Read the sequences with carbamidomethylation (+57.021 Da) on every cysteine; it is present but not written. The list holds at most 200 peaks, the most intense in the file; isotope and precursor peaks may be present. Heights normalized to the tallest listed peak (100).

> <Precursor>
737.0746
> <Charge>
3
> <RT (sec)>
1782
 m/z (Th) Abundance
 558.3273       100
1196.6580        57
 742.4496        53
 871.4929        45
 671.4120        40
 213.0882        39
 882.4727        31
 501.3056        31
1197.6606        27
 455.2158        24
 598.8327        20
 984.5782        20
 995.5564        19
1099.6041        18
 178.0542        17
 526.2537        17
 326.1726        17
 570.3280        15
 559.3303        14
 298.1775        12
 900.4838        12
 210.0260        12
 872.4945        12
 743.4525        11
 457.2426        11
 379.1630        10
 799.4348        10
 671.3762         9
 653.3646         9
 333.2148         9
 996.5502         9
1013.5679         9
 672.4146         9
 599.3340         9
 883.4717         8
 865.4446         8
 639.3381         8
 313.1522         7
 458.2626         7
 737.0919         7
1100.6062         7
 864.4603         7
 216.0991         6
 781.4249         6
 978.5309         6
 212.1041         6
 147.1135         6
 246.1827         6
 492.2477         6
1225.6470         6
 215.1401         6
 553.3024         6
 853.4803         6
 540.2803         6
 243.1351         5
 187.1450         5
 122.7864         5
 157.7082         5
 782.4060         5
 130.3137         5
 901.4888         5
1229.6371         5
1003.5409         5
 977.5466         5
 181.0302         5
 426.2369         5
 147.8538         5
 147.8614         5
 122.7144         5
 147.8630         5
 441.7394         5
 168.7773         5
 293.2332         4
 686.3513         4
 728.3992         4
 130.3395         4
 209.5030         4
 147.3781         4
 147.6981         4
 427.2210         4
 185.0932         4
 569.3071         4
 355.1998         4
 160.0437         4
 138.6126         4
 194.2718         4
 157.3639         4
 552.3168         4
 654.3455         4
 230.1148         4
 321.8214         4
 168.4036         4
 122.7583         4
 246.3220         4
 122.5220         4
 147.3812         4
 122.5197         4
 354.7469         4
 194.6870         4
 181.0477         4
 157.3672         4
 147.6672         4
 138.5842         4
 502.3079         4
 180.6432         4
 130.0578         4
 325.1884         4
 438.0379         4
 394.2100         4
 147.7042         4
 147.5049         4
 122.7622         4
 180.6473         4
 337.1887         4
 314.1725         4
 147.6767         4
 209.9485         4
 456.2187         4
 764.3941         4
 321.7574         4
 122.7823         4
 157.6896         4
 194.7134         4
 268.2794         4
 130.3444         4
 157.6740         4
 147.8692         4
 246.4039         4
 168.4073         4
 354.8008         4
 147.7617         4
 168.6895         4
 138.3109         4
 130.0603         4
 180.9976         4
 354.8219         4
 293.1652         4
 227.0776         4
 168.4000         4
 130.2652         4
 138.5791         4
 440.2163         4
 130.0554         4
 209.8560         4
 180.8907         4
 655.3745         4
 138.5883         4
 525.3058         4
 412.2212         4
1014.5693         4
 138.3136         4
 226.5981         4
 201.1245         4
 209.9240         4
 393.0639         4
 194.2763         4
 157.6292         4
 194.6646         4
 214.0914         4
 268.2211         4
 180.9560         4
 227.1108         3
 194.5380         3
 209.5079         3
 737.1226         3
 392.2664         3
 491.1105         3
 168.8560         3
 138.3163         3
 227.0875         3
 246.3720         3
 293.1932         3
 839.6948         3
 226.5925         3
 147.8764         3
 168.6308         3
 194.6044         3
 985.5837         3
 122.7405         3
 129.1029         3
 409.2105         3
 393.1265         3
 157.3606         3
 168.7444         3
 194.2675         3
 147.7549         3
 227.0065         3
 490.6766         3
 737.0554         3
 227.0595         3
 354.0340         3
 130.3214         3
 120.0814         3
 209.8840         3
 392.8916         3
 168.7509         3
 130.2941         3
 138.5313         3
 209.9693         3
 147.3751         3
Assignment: LTQNLTGATLPDIEAIGPASVK (prob. 0.99)
Mods: none
Monoisotopic mass: 2208.2002 Da
Precursor error: +0.8 ppm
Bonds covered: 18 of 21
Observed mass: 2208.202 Da
Order not shown by the fragments: L1-T2, Q3-N4, P18-A19
Ion assignments: 147.1135 y1, 246.1827 y2, 333.2148 y3, 501.3056 y5, 558.3273 y6, 671.4120 y7, 742.4496 y8, 871.4929 y9, 984.5782 y10, 1099.6041 y11, 1196.6580 y12, 598.8327 y12++, 655.3745 y13++, 215.1401 b2, 457.2426 b4, 570.3280 b5, 671.3762 b6, 728.3992 b7, 799.4348 b8, 900.4838 b9, 1013.5679 b10, 1225.6470 b12, 129.1029 y1-H2O, 853.4803 y9-H2O, 325.1884 b3-H2O, 326.1726 b3-NH3, 440.2163 b4-NH3, 552.3168 b5-H2O, 553.3024 b5-NH3, 653.3646 b6-H2O, 654.3455 b6-NH3, 781.4249 b8-H2O, 782.4060 b8-NH3, 882.4727 b9-H2O, 995.5564 b10-H2O, 187.1450 a2, 1197.6606 a12, 185.0932 int(PD-CO), 212.1041 int(TQ-H2O), 213.0882 int(PD), 230.1148 int(TQ), 243.1351 int(IE), 313.1522 int(GPAS), 314.1725 int(IEA), 355.1998 int(PASV), 427.2210 int(TLPD), 455.2158 int(PDIE), 526.2537 int(PDIEA), 639.3381 int(PDIEAI), 214.0914 int(PD) isotope, 456.2187 int(PDIE) isotope, 502.3079 y5 isotope, 559.3303 y6 isotope, 599.3340 y12++ isotope, 672.4146 y7 isotope, 743.4525 y8 isotope, 872.4945 y9 isotope, 883.4717 b9-H2O isotope, 901.4888 b9 isotope, 985.5837 y10 isotope, 1014.5693 b10 isotope, 1100.6062 y11 isotope

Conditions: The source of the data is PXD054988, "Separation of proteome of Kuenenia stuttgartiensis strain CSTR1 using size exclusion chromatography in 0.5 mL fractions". Origin (species): Candidatus Kuenenia stuttgartensis. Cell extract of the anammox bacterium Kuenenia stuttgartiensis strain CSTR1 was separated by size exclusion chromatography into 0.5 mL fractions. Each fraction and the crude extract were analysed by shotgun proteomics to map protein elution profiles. Experimental condition: run type: fraction series; strain: CSTR1; material: cell extract; extract: size exclusion fraction F4 (0.5 mL); fraction: F4. Digestion: trypsin. Instrument: Orbitrap Fusion; fragmentation: HCD.